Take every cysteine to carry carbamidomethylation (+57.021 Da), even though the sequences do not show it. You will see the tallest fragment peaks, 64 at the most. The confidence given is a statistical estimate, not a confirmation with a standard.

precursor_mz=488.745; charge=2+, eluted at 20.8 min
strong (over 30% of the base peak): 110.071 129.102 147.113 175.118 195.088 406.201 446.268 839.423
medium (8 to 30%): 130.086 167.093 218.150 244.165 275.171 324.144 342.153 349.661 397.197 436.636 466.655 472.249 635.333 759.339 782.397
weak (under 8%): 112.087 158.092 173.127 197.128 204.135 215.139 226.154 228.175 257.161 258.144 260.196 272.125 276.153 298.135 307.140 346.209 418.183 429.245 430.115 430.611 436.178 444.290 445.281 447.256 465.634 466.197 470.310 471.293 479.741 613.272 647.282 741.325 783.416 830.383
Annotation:
110.07  Imm-H
129.10  y1-H2O+
130.09  y1-NH3+
147.11  y1+
167.09  a2+
195.09  b2+
218.15  y2+
257.16  y3-H2O+
258.14  y3-NH3+
275.17  y3+
307.14  b6-H2O++
324.14  b3-H2O+
342.15  b3+
346.21  y4+
429.25  y5-H2O+
447.26  y5+
479.74  parent-H2O++
613.27  b6-H2O+
635.33  y7+
741.33  b8-H2O+
759.34  b8+
782.40  y8+
830.38  b9+
839.42  y9+
Peptide call: HGFTSTAGAK
How sure: confident, 99%
Mods: none
Elemental formula: C42H65N13O14
Matched intensity: 58%
Backbone bonds with an ion: 8 of 9
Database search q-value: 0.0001
Precursor neutral mass: 975.475 Da
Order not fixed by the main ion series: T4-S5

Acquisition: The peptides come from proteins digested with trypsin. The instrument in this experiment was Q Exactive.